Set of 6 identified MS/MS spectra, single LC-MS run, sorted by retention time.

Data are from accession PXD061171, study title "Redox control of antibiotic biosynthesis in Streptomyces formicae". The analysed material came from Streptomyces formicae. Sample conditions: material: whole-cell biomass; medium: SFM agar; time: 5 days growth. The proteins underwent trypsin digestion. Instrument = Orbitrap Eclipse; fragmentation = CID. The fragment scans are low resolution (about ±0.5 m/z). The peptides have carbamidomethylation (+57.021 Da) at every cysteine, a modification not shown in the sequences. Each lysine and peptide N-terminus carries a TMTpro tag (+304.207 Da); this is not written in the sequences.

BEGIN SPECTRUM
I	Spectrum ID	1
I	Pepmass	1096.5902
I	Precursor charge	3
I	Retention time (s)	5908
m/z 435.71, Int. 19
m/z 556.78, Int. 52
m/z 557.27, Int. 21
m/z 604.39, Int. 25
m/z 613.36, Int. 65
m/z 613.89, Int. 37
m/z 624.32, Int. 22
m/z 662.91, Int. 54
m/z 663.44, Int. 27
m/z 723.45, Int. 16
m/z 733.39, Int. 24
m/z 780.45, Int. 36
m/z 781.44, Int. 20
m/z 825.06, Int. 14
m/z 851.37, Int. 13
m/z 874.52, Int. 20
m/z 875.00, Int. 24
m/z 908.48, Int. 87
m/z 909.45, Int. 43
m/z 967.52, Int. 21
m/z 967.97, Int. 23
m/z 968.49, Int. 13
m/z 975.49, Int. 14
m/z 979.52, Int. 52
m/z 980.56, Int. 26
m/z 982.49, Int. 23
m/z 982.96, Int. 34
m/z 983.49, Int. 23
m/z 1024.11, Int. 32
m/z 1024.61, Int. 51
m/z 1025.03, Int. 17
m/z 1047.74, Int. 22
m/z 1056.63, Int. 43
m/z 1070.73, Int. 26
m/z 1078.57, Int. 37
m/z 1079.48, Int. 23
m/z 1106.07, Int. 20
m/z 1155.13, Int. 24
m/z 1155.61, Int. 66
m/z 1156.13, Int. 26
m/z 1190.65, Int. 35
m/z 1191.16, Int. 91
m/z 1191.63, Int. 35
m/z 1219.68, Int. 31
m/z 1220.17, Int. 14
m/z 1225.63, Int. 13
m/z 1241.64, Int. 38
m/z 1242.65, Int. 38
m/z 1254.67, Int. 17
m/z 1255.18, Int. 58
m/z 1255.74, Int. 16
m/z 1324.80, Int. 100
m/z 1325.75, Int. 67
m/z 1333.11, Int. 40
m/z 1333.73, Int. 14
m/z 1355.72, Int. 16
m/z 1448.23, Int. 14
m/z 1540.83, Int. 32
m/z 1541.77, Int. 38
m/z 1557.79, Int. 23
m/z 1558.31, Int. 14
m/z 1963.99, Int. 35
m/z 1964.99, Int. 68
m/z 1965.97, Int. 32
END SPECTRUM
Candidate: ALDEHLELVPVGAVGELYVAGAGVTQGYR
How sure: confident
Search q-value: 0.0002; Protein: Siderophore biosynthesis non-ribosomal peptide synthetase modules, Bacillibactin synthetase component F (KY5_0303c, A0A291Q0R2); Position in protein: 795-823; Observed mass: 3286.749 Da
Matched peaks:
* 1324.80 = b9
* 1191.16 = b20²⁺
* 908.48 = y9
* 1325.75 = b9 M+1
* 1155.61 = b19²⁺
* 613.36 = b8²⁺
* 1255.18 = b22²⁺
* 662.91 = b9²⁺
* 979.52 = y10
* 556.78 = b7²⁺
* 909.45 = y9 M+1
* 1333.11 = b24²⁺
* 1241.64 = y12
* 1078.57 = y11
* 780.45 = y7
* 1963.99 = y20
* 982.96 = y20²⁺
* 1024.11 = b17²⁺
* 1540.83 = y15
* 980.56 = y10 M+1
* 604.39 = b3
* 875.00 = b14²⁺
* 733.39 = b4
* 1557.79 = b28²⁺
* 983.49 = b6
* 1079.48 = y11 M+1
* 967.97 = b16²⁺
* 624.32 = y5
* 1106.07 = b18²⁺
* 781.44 = y7 M+1
* 435.71 = b5²⁺
* 723.45 = y6
* 1448.23 = y28-NH3²⁺ or y28-H2O²⁺
* 825.06 = b13²⁺
* 1333.73 = y26-H2O²⁺
* 1225.63 = b8
* 851.37 = y8

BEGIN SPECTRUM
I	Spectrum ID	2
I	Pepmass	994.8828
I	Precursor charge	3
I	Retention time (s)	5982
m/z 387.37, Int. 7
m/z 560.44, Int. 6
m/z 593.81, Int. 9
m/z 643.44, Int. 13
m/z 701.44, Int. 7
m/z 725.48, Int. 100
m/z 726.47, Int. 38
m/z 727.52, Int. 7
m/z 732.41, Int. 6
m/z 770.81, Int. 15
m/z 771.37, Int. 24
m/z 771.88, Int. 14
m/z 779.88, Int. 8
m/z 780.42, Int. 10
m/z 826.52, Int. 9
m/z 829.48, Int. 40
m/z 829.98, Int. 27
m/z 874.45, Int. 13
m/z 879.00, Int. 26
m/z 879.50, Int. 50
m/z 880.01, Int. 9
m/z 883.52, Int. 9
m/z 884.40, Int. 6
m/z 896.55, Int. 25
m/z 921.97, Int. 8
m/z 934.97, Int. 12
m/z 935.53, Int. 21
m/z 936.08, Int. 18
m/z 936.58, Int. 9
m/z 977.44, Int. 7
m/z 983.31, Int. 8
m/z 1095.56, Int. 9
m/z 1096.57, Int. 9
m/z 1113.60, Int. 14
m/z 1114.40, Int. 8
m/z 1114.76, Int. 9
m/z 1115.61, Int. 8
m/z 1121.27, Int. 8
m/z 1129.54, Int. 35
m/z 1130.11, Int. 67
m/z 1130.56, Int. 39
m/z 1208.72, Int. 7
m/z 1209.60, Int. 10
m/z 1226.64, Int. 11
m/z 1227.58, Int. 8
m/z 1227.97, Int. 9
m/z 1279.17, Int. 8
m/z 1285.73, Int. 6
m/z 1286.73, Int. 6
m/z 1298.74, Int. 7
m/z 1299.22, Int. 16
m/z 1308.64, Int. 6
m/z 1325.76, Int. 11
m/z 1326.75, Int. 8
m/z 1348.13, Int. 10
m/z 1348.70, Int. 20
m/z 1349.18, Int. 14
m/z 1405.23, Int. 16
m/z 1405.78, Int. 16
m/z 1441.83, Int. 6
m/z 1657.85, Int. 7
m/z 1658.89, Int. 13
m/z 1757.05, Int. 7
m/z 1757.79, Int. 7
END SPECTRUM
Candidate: LAAPTIDEAVDSAVVLDDGTPQLVIR
How sure: probable
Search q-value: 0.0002; Protein: Uncharacterized protein (KY5_8006, A0A291QNC9); Position in protein: 12-37; Observed mass: 2981.627 Da
Matched peaks:
* 725.48 = y6
* 829.48 = b14²⁺
* 726.47 = y6 M+1
* 1129.54 = b20²⁺
* 879.00 = b15²⁺
* 935.53 = b16²⁺
* 1348.70 = b24²⁺
* 1405.23 = b25²⁺
* 1113.60 = y10
* 643.44 = b10²⁺
* 934.97 = y18²⁺
* 1325.76 = y12
* 1226.64 = y11
* 780.42 = b13²⁺
* 1209.60 = y11-NH3
* 1096.57 = y10-NH3
* 883.52 = y8
* 1095.56 = y10-H2O
* 826.52 = y7
* 1326.75 = y12 M+1
* 1227.58 = y11 M+1
* 1298.74 = b23²⁺
* 1657.85 = b14
* 1757.05 = b15
* 387.37 = y3
* 1208.72 = y11-H2O
* 884.40 = y8 M+1
* 560.44 = b3
* 1285.73 = b10
* 1308.64 = y12-NH3

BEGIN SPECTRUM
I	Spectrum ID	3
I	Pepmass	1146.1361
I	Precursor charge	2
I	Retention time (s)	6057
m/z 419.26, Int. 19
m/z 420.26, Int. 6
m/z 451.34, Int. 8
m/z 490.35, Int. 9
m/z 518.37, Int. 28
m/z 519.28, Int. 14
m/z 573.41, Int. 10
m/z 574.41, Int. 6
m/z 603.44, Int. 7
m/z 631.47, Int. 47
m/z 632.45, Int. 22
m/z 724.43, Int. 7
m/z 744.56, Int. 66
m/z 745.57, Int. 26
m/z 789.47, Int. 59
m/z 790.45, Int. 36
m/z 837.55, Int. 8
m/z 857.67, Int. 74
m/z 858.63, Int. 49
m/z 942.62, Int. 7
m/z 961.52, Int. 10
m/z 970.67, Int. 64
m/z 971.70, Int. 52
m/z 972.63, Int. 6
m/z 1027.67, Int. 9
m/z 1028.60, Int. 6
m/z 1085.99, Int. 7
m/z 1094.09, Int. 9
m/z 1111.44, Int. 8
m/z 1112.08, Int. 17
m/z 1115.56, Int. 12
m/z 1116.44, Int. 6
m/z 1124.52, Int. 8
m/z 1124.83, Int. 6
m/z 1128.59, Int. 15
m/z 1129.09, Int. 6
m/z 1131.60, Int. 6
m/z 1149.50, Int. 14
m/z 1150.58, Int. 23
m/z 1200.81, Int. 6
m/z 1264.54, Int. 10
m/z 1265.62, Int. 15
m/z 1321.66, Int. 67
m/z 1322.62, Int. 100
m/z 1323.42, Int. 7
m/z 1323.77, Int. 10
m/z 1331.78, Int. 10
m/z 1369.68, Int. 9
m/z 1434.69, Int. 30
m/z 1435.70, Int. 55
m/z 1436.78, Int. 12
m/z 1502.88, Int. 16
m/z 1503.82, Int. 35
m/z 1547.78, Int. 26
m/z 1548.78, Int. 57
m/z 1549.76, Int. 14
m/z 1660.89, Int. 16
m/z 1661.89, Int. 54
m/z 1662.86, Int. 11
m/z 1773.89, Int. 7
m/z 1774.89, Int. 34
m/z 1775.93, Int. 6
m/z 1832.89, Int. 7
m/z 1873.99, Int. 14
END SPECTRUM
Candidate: NVILLIGDGMGDSEITLAR
How sure: confident
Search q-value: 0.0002; Protein: Alkaline phosphatase (KY5_4199c, A0A291QCJ4); Position in protein: 53-71; Observed mass: 2290.258 Da
Matched peaks:
* 857.67 = b5
* 1321.66 = y13
* 744.56 = b4
* 970.67 = b6
* 789.47 = y7
* 858.63 = b5 M+1
* 631.47 = b3
* 790.45 = y7 M+1
* 1434.69 = y14
* 518.37 = b2
* 745.57 = b4 M+1
* 1547.78 = y15
* 632.45 = b3 M+1
* 419.26 = b1
* 1502.88 = b12
* 1660.89 = y16
* 1149.50 = y11
* 961.52 = y9
* 1264.54 = y12
* 573.41 = y5
* 490.35 = a2
* 1027.67 = b7
* 1773.89 = y17
* 942.62 = a6
* 603.44 = a3
* 1028.60 = b7 M+1
* 420.26 = b1 M+1
* 1131.60 = y11-H2O
* 1124.83 = b8-H2O

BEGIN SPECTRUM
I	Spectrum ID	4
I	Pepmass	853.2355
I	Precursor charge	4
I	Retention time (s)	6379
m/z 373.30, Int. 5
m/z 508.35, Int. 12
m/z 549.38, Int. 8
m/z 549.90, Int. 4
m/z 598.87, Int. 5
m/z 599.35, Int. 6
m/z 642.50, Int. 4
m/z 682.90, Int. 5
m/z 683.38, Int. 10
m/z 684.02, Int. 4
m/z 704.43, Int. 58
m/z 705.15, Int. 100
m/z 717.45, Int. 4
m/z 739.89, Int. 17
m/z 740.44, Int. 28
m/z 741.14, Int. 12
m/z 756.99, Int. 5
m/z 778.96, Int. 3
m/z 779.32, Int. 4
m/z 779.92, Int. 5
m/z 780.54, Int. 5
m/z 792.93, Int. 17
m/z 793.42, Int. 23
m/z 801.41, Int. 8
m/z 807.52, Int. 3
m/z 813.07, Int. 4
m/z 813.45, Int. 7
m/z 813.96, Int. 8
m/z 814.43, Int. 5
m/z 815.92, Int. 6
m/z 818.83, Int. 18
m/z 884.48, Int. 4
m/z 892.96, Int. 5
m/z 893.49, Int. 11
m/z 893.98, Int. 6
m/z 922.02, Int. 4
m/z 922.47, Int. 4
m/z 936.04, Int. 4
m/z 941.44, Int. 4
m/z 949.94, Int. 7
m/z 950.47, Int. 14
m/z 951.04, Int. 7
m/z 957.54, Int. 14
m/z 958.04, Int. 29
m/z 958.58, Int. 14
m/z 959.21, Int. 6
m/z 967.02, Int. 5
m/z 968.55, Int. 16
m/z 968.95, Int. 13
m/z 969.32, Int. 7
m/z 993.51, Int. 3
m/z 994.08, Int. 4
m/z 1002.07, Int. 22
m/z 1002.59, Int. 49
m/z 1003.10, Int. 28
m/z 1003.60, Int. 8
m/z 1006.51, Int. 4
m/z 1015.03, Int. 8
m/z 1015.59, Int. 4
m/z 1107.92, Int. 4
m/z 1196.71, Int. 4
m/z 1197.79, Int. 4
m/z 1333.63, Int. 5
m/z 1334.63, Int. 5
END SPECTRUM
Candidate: ALDLPVLAVSVEGDTFAPPGALDHLVGK
How sure: probable
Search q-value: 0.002; Protein: Hydrolase of the alpha/beta superfamily (KY5_2202c, A0A291Q600); Position in protein: 243-270; Observed mass: 3408.913 Da
Matched peaks:
* 704.43 = y11²⁺
* 1002.07 = b17²⁺
* 739.89 = y12²⁺
* 950.47 = y16²⁺
* 957.54 = b16-H2O²⁺
* 508.35 = y2
* 893.49 = b15²⁺
* 1015.03 = y17²⁺
* 549.38 = b8²⁺
* 717.45 = b4

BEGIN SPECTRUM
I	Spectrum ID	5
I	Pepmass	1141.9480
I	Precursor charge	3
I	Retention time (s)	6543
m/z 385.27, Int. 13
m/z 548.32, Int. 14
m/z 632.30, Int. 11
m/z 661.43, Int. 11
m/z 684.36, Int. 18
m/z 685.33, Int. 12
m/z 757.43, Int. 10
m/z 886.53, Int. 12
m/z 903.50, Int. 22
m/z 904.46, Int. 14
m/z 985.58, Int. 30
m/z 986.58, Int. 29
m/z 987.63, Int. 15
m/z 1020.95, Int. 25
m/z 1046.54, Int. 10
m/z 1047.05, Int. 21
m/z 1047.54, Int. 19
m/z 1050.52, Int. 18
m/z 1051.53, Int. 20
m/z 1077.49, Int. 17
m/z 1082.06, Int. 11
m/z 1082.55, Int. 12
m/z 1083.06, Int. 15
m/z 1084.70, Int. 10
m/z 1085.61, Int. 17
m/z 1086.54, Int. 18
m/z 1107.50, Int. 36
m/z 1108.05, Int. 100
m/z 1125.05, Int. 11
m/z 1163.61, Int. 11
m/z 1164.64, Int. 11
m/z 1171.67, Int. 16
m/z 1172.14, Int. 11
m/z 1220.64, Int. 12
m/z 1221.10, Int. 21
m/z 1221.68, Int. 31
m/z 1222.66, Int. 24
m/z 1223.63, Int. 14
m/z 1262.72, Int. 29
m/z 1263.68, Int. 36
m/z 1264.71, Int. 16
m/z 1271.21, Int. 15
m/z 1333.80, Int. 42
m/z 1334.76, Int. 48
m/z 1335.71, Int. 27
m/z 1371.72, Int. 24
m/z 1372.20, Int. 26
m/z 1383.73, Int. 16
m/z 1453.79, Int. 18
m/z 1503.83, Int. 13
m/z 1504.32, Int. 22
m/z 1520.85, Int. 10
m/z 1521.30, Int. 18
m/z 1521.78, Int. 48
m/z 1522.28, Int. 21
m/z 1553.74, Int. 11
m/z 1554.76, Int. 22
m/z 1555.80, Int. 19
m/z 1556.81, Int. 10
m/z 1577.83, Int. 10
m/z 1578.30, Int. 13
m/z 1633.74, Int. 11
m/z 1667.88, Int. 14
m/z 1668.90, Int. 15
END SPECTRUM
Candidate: DGAIGGAGFLVAPDLVITCAHVVSDALDLPR
How sure: probable
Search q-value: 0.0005; Protein: Novel STAND NTPase 1 domain-containing protein (KY5_6430, A0A291QIR0); Position in protein: 28-58; Observed mass: 3422.822 Da
Matched peaks:
* 1333.80 = b12
* 1221.68 = y11
* 985.58 = y9
* 1262.72 = b11
* 1222.66 = y11 M+1
* 903.50 = b8
* 1453.79 = b27-H2O²⁺
* 684.36 = y6
* 1050.52 = b9
* 904.46 = b8 M+1
* 548.32 = b3
* 385.27 = y3
* 1220.64 = b22²⁺
* 886.53 = y8
* 1082.06 = y20²⁺
* 661.43 = b4
* 1163.61 = b10
* 1553.74 = y14
* 1046.54 = y19²⁺
* 1084.70 = y10
* 757.43 = b6-H2O

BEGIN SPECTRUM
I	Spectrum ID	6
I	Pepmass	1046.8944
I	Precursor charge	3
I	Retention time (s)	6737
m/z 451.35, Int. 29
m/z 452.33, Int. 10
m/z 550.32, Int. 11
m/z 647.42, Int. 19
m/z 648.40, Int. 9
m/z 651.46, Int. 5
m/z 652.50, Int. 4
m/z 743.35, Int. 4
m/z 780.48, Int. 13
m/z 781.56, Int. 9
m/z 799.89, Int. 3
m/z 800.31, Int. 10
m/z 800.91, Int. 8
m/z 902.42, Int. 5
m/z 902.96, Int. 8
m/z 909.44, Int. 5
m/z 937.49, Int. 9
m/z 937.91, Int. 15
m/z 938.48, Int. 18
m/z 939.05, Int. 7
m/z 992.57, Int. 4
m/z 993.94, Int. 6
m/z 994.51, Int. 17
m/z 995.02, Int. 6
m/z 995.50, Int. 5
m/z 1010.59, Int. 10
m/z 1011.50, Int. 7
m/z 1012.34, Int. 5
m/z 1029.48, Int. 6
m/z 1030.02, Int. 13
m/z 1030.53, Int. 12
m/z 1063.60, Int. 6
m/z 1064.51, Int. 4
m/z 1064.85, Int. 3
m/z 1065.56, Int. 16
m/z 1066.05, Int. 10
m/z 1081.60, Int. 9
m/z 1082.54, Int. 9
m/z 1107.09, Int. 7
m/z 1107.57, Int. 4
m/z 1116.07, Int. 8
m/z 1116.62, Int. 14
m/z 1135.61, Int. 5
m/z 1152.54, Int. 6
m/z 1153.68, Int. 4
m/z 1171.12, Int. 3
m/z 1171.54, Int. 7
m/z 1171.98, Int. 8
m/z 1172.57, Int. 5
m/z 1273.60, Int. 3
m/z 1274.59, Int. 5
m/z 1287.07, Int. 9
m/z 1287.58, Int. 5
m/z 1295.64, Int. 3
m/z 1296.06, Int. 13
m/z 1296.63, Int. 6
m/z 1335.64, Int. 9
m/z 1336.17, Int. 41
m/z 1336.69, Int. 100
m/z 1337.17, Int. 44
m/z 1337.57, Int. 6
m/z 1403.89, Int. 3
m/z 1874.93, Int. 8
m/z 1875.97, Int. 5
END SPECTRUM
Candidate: DGGLPPDFAVETLEGALAATEETVK
How sure: probable
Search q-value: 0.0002; Protein: Guanine deaminase (KY5_6546, A0A291QJA6); Position in protein: 177-201; Observed mass: 3137.661 Da
Matched peaks:
* 1336.69 = y10
* 1336.17 = b24-H2O²⁺
* 451.35 = y1
* 647.42 = b4
* 938.48 = b7-H2O
* 994.51 = b17²⁺
* 937.91 = b16²⁺
* 1030.02 = b18²⁺
* 780.48 = y4
* 550.32 = y2
* 452.33 = y1 M+1
* 1010.59 = y6
* 1081.60 = y7
* 648.40 = b4 M+1
* 1011.50 = y6 M+1
* 1063.60 = y7-H2O
* 1152.54 = y8
* 651.46 = y3
* 909.44 = y5
* 1135.61 = y8-NH3
* 743.35 = b12-H2O²⁺
* 992.57 = y6-H2O
* 1153.68 = y8 M+1
* 1064.51 = y7-H2O M+1
* 1171.12 = b21-H2O²⁺
* 799.89 = b13-H2O²⁺
* 1273.60 = b10